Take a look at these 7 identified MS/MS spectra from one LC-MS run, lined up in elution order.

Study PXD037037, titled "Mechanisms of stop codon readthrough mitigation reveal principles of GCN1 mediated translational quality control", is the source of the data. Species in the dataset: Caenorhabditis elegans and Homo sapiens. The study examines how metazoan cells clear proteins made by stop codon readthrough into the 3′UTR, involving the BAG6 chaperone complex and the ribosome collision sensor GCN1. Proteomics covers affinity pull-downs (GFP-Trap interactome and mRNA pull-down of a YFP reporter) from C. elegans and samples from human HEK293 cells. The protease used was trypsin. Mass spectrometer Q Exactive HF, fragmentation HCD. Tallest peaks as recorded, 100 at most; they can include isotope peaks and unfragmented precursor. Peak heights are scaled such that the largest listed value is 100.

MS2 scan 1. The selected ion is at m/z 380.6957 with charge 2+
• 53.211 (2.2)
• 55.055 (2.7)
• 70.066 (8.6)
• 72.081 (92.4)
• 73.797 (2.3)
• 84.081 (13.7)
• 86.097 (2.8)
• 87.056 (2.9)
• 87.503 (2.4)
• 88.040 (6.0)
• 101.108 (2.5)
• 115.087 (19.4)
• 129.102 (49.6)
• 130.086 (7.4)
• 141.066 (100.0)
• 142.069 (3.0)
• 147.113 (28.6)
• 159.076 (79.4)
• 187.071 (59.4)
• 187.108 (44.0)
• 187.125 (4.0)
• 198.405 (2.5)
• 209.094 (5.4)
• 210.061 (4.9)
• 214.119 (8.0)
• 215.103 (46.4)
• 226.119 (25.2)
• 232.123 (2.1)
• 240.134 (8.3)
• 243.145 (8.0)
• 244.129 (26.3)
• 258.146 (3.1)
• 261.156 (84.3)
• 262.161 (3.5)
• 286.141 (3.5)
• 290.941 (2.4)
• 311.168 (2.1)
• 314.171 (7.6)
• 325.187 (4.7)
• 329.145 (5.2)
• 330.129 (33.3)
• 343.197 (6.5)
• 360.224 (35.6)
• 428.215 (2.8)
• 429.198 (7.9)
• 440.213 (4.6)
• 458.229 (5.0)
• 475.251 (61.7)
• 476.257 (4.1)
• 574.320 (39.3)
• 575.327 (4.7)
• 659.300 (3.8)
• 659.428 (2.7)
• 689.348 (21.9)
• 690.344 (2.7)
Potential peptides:
- ADVDVNK (prob. 99%)
Modified residues: none
Calculated monoisotopic mass: 759.3763 Da
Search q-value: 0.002
Labelled peaks:
imm(V)	72.081
imm(K-NH3)	84.081
imm(N)	87.056
imm(D)	88.040
imm(K)	101.108
y1-H2O	129.102
y1-NH3	130.086
y1	147.113
a2	159.076
b2	187.071
int. DV-CO	187.108
int. VN	214.119
int. DV	215.103
y2-H2O	243.145
y2-NH3	244.129
a3	258.146
y2	261.156
y2+i	262.161
b3	286.141
int. VDV	314.171
int. DVN	329.145
int. DVD	330.129
y3-NH3	343.197
y3	360.224
int. VDVN	428.215
int. DVDV	429.198
y4-NH3	458.229
y4	475.251
y4+i	476.257
y5	574.320
y5+i	575.327
y6	689.348

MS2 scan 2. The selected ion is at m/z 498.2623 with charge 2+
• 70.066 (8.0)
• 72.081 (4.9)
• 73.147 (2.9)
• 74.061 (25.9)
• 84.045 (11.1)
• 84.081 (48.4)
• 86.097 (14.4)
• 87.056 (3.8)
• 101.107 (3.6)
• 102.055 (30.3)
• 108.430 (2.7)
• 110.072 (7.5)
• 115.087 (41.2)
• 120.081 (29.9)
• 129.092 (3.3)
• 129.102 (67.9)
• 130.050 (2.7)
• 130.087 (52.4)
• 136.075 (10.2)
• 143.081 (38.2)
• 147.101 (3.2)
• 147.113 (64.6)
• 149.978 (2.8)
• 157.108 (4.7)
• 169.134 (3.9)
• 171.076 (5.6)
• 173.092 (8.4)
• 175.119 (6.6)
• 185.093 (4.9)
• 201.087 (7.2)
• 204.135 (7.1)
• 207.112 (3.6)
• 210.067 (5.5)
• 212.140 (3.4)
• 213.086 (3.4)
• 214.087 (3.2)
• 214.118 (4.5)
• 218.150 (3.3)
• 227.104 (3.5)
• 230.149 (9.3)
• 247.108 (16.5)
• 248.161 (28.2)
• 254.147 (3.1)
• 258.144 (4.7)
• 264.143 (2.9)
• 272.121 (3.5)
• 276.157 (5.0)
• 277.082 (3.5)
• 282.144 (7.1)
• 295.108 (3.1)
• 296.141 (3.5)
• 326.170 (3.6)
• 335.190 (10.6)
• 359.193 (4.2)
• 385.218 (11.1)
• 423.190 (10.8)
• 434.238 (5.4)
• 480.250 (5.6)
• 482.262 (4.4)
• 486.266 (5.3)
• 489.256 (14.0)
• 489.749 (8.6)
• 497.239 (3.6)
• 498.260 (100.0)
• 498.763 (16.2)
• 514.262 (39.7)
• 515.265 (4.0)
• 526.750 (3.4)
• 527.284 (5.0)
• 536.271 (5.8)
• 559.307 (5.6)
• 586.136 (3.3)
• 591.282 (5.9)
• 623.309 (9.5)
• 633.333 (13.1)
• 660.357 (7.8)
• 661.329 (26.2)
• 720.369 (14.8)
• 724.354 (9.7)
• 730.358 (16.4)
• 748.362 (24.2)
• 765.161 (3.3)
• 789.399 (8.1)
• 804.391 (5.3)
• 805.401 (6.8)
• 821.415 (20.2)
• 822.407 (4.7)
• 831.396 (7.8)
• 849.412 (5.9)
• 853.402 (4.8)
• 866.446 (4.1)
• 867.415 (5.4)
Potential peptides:
- RVEEFSTK (prob. 99%)
Modified residues: none
Calculated monoisotopic mass: 994.5084 Da
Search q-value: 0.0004
Labelled peaks:
imm(V)	72.081
imm(T)	74.061
imm(E-H2O)	84.045
imm(K-NH3)	84.081
imm(K)	101.107
imm(E)	102.055
imm(F)	120.081
y1-H2O	129.102
y1-NH3	130.087
y1	147.113
y2-H2O	230.149
y2	248.161
y3	335.190
b3	385.218
y4	482.262
a4	486.266
prec-H2O²⁺	489.256
prec-NH3²⁺	489.749
prec²⁺	498.260
prec²⁺+i	498.763
b4	514.262
b4+i	515.265
a5	633.333
b5	661.329
a6	720.369
b6-H2O	730.358
b6	748.362
y7-H2O	821.415
b7-H2O	831.396
b7	849.412
Apparently also in the isolation window: AAETSLM[+15.9949]EK/2 at m/z 498.24, with b2 143.081, y2 276.157, y3 423.190, y4 536.271, y5 623.309, y6 724.354, y7 853.402

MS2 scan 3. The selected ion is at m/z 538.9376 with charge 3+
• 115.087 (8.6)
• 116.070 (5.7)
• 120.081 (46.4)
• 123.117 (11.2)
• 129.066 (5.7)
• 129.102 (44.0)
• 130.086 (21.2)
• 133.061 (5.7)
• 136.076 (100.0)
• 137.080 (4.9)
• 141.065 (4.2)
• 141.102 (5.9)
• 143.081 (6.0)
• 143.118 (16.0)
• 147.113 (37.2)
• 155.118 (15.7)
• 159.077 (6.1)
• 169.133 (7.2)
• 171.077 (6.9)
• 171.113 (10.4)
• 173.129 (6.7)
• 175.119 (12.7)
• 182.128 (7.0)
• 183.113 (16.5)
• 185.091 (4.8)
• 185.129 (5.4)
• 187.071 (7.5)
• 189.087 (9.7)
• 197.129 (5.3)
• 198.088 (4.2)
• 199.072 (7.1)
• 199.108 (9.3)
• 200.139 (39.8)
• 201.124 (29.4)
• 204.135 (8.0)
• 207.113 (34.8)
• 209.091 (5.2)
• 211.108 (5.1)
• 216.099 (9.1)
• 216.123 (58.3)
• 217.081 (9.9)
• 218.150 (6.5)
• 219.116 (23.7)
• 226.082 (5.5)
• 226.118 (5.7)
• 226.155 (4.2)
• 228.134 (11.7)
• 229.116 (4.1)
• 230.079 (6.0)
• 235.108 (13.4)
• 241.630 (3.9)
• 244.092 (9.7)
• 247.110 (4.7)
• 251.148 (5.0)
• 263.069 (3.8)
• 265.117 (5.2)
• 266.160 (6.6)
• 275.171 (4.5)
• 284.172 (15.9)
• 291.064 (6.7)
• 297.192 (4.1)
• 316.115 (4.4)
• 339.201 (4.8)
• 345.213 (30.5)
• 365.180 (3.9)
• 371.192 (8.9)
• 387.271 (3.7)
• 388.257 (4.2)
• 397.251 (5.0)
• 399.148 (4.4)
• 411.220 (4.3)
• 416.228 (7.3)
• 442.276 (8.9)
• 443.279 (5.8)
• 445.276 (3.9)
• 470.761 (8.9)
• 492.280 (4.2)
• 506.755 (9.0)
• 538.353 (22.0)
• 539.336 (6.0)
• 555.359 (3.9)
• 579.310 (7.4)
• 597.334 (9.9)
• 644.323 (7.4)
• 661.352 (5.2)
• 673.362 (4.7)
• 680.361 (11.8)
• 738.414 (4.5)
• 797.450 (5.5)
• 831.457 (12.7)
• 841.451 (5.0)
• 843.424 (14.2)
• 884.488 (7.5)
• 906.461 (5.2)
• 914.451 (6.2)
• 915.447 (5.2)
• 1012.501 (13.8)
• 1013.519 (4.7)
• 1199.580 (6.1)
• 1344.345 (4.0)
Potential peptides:
- NLSTGEESSLAELHK (prob. 99%)
Modified residues: none
Calculated monoisotopic mass: 1613.7897 Da
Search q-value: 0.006
Labelled peaks:
y1-H2O	129.102
y1-NH3	130.086
y1	147.113
a2	200.139
b2-NH3	211.108
b2	228.134
y2-H2O	266.160
y2	284.172
y3	397.251
y5	597.334
y7	797.450
y8	884.488
y9	1013.519
y11	1199.580
Apparently also in the isolation window: M[+15.9949]VGLDTGLAGK/2 at m/z 539.29, with y2 204.135, b2 247.110, y3 275.171, y4 388.257, y5 445.276, y7 661.352, y9 831.457

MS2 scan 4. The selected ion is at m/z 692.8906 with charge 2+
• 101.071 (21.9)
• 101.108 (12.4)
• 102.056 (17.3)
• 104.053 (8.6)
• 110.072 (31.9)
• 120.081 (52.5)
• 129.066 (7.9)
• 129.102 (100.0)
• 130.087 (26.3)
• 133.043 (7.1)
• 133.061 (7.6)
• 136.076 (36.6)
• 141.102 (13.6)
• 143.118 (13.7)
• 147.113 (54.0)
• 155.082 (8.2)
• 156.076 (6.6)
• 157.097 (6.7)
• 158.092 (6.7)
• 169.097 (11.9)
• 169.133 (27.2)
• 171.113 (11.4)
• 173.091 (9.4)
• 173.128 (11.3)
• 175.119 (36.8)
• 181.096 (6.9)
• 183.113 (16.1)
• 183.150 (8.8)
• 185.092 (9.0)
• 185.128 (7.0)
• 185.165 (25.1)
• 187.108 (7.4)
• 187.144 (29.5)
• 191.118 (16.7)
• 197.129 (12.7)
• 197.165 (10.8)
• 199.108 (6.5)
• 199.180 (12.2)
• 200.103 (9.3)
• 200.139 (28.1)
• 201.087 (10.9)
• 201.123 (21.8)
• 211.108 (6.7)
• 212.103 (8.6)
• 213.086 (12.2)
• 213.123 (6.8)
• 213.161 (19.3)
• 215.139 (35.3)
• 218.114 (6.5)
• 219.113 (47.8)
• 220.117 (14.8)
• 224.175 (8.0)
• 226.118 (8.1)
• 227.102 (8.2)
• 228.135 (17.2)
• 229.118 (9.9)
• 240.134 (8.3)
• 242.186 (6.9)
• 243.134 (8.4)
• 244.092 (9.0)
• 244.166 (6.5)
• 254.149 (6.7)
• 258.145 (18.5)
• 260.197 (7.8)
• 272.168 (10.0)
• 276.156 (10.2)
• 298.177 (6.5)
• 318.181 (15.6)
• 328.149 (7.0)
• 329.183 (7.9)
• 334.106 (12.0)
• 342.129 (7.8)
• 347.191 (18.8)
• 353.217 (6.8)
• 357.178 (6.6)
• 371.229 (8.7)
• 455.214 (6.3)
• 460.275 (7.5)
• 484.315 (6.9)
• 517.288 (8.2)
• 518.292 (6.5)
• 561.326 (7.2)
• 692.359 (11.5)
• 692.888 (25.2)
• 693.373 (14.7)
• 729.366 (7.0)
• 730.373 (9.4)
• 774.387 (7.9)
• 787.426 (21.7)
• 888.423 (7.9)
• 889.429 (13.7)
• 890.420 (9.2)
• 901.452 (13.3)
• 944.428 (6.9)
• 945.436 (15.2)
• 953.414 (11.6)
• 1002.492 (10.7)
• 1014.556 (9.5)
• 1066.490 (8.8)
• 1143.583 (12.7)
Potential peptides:
- KLEINPETIAEK (prob. 99%)
Modified residues: none
Calculated monoisotopic mass: 1383.7609 Da
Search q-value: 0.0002
Labelled peaks:
a1	101.108
imm(E)	102.056
y1-H2O	129.102
y1-NH3	130.087
y1	147.113
b2-H2O	224.175
b2	242.186
y2-H2O	258.145
y2	276.156
y3-H2O	329.183
y3	347.191
b3-H2O	353.217
b3	371.229
y4	460.275
b4	484.315
y5	561.326
prec²⁺	692.888
y7	787.426
y8	901.452
y9	1014.556
y10	1143.583

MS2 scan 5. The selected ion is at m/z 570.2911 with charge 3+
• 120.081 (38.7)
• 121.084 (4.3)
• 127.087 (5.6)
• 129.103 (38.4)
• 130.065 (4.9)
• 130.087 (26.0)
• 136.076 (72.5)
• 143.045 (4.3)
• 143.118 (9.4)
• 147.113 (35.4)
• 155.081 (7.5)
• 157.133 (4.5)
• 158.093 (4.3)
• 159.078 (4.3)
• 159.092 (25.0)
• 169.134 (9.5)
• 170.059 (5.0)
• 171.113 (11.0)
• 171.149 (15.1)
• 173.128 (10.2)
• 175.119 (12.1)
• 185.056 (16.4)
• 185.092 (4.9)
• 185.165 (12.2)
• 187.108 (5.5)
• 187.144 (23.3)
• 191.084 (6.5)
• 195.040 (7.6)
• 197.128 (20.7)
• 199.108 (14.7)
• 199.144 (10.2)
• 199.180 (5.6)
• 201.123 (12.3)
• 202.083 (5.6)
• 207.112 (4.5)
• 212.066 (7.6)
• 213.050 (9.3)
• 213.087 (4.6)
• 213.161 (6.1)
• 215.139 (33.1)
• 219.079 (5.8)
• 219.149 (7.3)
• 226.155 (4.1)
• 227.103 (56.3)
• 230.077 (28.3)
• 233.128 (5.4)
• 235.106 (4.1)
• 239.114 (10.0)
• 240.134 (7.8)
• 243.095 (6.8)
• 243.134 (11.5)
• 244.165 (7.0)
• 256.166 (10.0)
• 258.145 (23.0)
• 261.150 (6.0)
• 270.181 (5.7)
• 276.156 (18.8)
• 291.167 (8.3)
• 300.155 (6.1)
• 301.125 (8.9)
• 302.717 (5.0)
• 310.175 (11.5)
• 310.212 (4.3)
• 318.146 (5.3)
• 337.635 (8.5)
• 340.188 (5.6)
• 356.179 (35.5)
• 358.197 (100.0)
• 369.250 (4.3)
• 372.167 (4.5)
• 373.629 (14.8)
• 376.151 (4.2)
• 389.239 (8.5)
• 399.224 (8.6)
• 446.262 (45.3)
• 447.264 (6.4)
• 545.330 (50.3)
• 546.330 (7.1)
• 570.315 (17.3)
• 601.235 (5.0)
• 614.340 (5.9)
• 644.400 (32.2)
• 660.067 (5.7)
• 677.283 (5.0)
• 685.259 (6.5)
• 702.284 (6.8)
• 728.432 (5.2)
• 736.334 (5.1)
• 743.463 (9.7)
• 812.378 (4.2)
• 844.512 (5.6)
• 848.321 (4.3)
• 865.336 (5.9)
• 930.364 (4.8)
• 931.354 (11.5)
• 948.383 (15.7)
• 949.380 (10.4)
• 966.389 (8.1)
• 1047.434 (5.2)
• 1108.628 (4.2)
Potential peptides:
- DNAYHTYTVVVGLEK (prob. 99%)
Modified residues: none
Calculated monoisotopic mass: 1707.8468 Da
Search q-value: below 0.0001
Labelled peaks:
y1-H2O	129.103
y1-NH3	130.087
imm(Y)	136.076
y1	147.113
a2	202.083
b2-H2O	212.066
b2-NH3	213.050
b2	230.077
int. VVG	256.166
y2-H2O	258.145
int. VGL	270.181
y2	276.156
int. GLE	300.155
b5²⁺	301.125
int. VVGL	369.250
int. AYH	372.167
y3	389.239
int. VGLE	399.224
y4	446.262
y4+i	447.264
y5	545.330
y5+i	546.330
b5	601.235
y11-H2O²⁺	614.340
y6	644.400
b6-NH3	685.259
b6	702.284
y7	743.463
y8	844.512
b7-NH3	848.321
b8-H2O	948.383
b8-H2O+i	949.380
b8	966.389
y10	1108.628

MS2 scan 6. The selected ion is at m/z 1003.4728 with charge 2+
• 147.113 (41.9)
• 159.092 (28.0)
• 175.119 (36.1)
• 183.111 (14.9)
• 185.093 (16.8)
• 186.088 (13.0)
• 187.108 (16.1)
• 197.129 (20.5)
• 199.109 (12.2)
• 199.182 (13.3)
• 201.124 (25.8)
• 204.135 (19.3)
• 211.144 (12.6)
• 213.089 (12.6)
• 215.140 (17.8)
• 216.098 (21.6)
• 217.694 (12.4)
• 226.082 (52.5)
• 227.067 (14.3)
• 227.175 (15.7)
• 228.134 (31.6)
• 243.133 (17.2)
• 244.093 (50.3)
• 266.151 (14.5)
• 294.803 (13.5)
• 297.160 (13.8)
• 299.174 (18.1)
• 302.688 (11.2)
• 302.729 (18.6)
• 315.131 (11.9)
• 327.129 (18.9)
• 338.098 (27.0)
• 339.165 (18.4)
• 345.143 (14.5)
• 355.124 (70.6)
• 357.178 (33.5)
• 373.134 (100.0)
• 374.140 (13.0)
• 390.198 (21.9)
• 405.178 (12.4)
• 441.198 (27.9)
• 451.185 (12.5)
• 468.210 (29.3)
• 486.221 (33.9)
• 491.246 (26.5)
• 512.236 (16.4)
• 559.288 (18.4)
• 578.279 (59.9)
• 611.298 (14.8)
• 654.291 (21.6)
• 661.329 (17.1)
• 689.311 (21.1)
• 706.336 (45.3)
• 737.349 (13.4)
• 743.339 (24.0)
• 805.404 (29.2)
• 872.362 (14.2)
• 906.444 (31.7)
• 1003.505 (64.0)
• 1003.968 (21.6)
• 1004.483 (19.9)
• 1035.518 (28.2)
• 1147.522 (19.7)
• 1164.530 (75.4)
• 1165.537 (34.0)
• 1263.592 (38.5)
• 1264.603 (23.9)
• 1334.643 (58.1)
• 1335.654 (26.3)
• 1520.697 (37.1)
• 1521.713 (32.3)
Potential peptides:
- ENELWAVEETVQSTNEK (prob. 99%)
Modified residues: none
Calculated monoisotopic mass: 2004.9276 Da
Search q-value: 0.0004
Labelled peaks:
y1	147.113
imm(W)	159.092
int. TV-H2O	183.111
int. TV	201.124
int. EL-CO	215.140
a2	216.098
b2-H2O	226.082
b2-NH3	227.067
int. VQ	228.134
int. EL	243.133
b2	244.093
int. NEL-H2O	339.165
a3	345.143
b3-H2O	355.124
int. NEL	357.178
b3	373.134
b3+i	374.140
y3	390.198
b4-H2O	468.210
b4	486.221
y4	491.246
y5	578.279
b5-H2O	654.291
y6-NH3	689.311
y6	706.336
b6	743.339
y7	805.404
y8	906.444
y10-NH3	1147.522
y10	1164.530
y10+i	1165.537
y11	1263.592
y11+i	1264.603
y12	1334.643
y12+i	1335.654
y13	1520.697
y13+i	1521.713

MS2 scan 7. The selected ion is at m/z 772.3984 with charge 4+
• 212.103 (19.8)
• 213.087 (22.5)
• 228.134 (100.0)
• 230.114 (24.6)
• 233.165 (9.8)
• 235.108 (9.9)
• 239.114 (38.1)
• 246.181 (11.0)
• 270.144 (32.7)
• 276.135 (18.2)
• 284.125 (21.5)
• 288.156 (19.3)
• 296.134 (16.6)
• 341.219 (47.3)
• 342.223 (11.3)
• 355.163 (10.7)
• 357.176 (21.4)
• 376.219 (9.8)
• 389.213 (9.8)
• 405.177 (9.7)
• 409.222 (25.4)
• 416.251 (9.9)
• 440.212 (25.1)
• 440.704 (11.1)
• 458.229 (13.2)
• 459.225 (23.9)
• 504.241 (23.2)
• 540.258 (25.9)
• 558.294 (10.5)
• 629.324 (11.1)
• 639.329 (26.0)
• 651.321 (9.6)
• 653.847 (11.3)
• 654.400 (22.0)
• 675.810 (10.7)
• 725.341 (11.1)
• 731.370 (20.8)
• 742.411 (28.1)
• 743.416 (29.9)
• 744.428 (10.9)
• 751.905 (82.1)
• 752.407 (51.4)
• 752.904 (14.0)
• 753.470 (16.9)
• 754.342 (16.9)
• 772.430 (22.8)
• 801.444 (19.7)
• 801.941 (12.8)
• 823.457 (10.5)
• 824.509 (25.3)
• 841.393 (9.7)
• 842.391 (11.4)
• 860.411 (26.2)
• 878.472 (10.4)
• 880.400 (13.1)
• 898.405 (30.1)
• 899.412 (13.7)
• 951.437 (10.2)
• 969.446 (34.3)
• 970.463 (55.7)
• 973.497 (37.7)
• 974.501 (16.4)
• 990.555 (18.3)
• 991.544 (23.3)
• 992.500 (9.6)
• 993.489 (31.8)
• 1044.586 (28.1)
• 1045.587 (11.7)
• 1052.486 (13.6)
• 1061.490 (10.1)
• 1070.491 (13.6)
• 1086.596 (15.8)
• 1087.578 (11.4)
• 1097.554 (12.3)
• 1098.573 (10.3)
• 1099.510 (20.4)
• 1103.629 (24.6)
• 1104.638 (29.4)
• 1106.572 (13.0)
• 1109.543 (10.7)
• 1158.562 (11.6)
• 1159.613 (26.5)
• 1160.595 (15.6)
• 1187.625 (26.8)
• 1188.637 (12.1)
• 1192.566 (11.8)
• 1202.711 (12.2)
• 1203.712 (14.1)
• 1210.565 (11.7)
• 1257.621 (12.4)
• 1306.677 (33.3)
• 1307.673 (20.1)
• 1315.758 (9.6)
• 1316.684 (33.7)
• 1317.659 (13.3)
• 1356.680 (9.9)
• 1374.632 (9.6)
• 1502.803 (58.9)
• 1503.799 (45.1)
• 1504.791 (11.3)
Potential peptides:
- THGLMVDSGATQTSVVPVFDGYAVTHAVVK (prob. 99%)
Modified residues: none
Calculated monoisotopic mass: 3085.5543 Da
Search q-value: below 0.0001
Labelled peaks:
int. GAT-H2O	212.103
int. GAT	230.114
b2	239.114
y2	246.181
int. TSV-H2O	270.144
int. TSV	288.156
b3	296.134
b4	409.222
b9-H2O²⁺	440.704
int. LMVD	459.225
b5	540.258
b6	639.329
y12²⁺	653.847
y6	654.400
y14²⁺	751.905
y14²⁺+i	752.407
y14²⁺+2i	752.904
y7	753.470
b7	754.342
y15²⁺	801.444
y15²⁺+i	801.941
y8	824.509
b8	841.393
b9-H2O	880.400
b9	898.405
b9+i	899.412
b10-H2O	951.437
b10	969.446
y10	1044.586
y10+i	1045.587
b11-H2O	1052.486
b11	1070.491
b23-H2O²⁺	1158.562
y11	1159.613
y12	1306.677
y12+i	1307.673
y14	1502.803
y14+i	1503.799
y14+2i	1504.791